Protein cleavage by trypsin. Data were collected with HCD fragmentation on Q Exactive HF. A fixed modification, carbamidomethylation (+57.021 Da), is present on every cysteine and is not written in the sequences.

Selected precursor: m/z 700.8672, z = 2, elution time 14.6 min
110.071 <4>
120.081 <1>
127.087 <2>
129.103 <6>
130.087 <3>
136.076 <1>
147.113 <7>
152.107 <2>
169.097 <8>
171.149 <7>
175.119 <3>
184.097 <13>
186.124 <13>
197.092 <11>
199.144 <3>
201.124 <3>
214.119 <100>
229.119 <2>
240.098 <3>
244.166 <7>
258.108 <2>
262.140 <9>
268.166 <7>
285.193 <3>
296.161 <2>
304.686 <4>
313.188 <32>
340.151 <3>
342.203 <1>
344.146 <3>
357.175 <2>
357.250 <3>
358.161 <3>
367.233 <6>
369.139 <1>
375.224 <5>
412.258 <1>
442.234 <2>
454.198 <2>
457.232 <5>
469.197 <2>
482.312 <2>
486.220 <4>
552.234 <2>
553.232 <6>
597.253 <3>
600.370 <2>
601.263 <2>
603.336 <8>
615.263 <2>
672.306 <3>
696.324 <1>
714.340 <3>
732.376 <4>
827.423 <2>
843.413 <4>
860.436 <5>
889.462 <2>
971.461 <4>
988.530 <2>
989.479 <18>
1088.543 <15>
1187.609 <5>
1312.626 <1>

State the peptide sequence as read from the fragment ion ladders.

Converting the precursor at m/z 700.8672 (2+) to neutral mass gives 1399.720 Da.

y ions read from the C-terminal end; the starting point is water plus a proton (19.018):
y1 147.113: +128.095 = K
y2 262.140: +115.027 = D
y3 375.224: +113.084 = L/I
y ion 603.336: +228.112 = maybe D + L/I, or E + V, or M + P; order not shown
y ion 732.376: +129.040 = E
y ion 860.436: +128.060 = Q
y ion 989.479: +129.043 = E
y ion 1088.543: +99.064 = V
y ion 1187.609: +99.066 = V
Beyond the last y ion, up to the whole peptide (MH+): 213.12 = maybe G + R, or N + V; order not shown

b-ion ladder, read starting at the N-terminus, from a single proton (1.007):
b2 214.119: +213.112 = maybe G + R, or N + V; order not shown
b3 313.188: +99.069 = V
b4 412.258: +99.070 = V

Together the steps give [gap 213.112]VVEQE[gap 228.112]LDK, with each open stretch written as its mass. L stands for leucine or isoleucine, which have the same mass.

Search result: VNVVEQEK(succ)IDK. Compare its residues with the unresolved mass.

The gap of 213.112 is VN, calculated 213.111.
The gap of 228.112 is K(succ), calculated 228.111.
Its calculated mass is 1399.719 Da, and the precursor gives 1399.720.

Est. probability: 99%
Fragment annotation: b2+ 214.119, b3+ 313.188, y7+ 989.479, y8+ 1088.543, a2+ 186.124, b2-NH3+ 197.092, y2+ 262.140, y4+ 603.336, y1+ 147.113, int VV-CO 171.149, y1-H2O+ 129.103, int K(succ)ID 457.232, y3+ 375.224, y6+ 860.436, y9+ 1187.609, y5+ 732.376, y6-NH3+ 843.413, y7-H2O+ 971.461, int QEK(succ) 486.220, y1-NH3+ 130.087, int VV 199.144, int VE-CO 201.124, int EK(succ) 358.161, int EK(succ)-H2O 340.151, a3+ 285.193, int EQ-H2O 240.098, int EQEK(succ) 615.263, b3-NH3+ 296.161, int EQ 258.108, int VE 229.119, int VEQ 357.175, b4+ 412.258, int K(succ)I 342.203